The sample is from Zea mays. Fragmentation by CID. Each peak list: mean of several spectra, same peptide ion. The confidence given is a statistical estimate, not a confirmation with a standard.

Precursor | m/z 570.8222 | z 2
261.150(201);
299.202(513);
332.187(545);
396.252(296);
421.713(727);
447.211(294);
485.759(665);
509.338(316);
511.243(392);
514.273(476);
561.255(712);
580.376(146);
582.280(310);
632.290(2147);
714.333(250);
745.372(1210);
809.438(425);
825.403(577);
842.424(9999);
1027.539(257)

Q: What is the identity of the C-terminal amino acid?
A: K, that is, lysine.

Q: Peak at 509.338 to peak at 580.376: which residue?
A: The observed gap, 71.038, agrees with the residue mass of alanine (A), 71.037.

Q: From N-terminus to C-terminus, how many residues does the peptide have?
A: Length: 12 residues.

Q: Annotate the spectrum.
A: y3 (261.150) | y4 (332.187) | y5 (447.211) | y6 (561.255) | y7 (632.290) | y8 (745.372) | y9 (842.424) | y9^2+ (421.713) | y10^2+ (485.759) | y11 (1027.539) | y11^2+ (514.273) | b3 (299.202) | b4 (396.252) | b5 (509.338) | b6 (580.376) | b8 (809.438) | y9-NH3 (825.403) | int PIAND (511.243) | int PIANDA (582.280)

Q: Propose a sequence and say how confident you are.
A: LGKPIANDAGGK [0.99]

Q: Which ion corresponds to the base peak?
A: m/z 842.424 is identified as y9, representing the last 9 residues (PIANDAGGK), charge 1+.